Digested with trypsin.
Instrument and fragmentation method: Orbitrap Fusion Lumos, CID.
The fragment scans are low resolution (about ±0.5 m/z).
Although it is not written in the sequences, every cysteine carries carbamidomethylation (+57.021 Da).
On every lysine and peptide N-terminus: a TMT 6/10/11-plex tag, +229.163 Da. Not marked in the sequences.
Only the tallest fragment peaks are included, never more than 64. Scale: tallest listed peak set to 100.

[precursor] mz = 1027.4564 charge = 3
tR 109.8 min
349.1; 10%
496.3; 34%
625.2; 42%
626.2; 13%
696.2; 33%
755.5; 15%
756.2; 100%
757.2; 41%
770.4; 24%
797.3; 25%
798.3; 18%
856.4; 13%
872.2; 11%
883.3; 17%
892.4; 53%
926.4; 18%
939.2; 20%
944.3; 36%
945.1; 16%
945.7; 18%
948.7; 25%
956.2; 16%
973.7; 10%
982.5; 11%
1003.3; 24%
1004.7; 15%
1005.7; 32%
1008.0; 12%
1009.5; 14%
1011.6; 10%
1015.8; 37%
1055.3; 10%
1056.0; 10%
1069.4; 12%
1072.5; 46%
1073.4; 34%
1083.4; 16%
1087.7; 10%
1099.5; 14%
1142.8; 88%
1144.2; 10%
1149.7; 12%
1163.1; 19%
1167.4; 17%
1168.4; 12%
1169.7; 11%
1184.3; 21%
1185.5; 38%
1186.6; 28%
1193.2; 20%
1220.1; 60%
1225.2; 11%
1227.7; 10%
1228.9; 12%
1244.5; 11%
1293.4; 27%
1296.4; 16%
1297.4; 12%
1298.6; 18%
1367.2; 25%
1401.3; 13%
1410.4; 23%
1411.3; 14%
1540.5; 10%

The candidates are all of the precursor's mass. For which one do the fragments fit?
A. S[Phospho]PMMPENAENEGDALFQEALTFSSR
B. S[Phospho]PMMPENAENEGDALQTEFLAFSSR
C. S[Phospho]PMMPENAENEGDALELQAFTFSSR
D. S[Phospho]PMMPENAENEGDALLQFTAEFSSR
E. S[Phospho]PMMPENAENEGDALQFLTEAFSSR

Answer: D, S[Phospho]PMMPENAENEGDALLQFTAEFSSR. b and y ions matched: 12 for A, 13 for B, 12 for C, 16 for D and 14 for E.

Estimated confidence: firm
Assigned peaks:
349.1  y3
496.3  y4
625.2  y5 or b3
696.2  y6
756.2  b4
757.2  b4 isotope
770.4  b11^2
797.3  y7
856.4  b13^2
926.4  y8-H2O
944.3  y8
956.2  b16-H3PO4^2
982.5  b6
1069.4  b8-H3PO4
1072.5  y9
1073.4  y9 isotope
1142.8  b18^2
1144.2  b19-H3PO4^2
1163.1  y21^2
1167.4  b8
1168.4  b8 isotope
1185.5  y10
1186.6  y10 isotope
1193.2  b19^2
1228.9  y22^2 or b20^2
1244.5  b21-H3PO4^2
1296.4  b9
1297.4  b9 isotope
1298.6  y11
1410.4  b10
1411.3  b10 isotope